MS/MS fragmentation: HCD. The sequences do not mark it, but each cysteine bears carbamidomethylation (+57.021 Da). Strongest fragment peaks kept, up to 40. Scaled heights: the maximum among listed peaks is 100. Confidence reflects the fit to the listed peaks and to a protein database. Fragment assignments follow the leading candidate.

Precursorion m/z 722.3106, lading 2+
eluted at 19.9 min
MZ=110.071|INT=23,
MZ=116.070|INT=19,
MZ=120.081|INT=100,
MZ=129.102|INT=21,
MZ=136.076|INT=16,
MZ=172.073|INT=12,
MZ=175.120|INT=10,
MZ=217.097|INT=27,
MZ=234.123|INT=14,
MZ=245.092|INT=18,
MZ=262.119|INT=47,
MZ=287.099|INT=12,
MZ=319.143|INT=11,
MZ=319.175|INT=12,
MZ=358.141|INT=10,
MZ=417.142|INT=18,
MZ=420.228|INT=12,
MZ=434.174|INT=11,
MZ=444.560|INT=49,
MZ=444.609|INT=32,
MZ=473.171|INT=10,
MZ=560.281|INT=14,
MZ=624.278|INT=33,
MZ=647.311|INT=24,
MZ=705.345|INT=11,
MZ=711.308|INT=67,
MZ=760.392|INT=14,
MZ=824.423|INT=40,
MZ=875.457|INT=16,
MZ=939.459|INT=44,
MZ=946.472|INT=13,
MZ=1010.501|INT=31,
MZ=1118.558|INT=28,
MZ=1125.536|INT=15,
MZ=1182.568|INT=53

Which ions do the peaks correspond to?
y1 +R = 175.120; y3 +GS = 319.175; y4 +T = 420.228; y6 +GM[Oxidation] = 624.278; y7 +S = 711.308; b2 +FN = 262.119; b3 +G = 319.143; b4 +D = 434.174; y6-CH4SO = 560.281; y7-CH4SO = 647.311; y10-CH4SO = 946.472; b2-NH3 = 245.092; b4-NH3 = 417.142; a2 = 234.123; NGD internal = 287.099; NGDA internal = 358.141; imm F = 120.081

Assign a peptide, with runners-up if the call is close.
FNGDADLSGM[Oxidation]TGSR (confidence 0.99)

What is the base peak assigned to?
That peak, m/z 120.081, is imm F: the immonium ion of phenylalanine.

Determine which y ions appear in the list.
y1, y3, y4, y6 and y7.

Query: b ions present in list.
b2, b3 and b4.